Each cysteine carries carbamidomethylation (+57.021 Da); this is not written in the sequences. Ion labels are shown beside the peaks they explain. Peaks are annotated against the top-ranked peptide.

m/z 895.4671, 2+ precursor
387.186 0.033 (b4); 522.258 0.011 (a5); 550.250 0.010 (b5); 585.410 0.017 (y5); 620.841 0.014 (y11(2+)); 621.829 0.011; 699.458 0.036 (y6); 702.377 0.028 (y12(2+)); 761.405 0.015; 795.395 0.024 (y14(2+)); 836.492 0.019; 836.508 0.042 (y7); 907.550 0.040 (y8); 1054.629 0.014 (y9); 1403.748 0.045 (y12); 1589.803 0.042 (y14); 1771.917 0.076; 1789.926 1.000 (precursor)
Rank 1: LSADYGEFAHNLLLAR
Match probability: 99%
Modifications: none
Elemental formula: C81H124N22O24
Mass error: +2.1 ppm
Explained intensity: 92%
Backbone bonds with an ion: 8 of 15
Residues whose order the peaks leave open: L1-S2, A3-D4, G6-E7, L12-R16

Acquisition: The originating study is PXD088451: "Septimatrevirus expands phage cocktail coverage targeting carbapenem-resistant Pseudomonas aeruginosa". Digestion protease: trypsin. Instrument: timsTOF HT.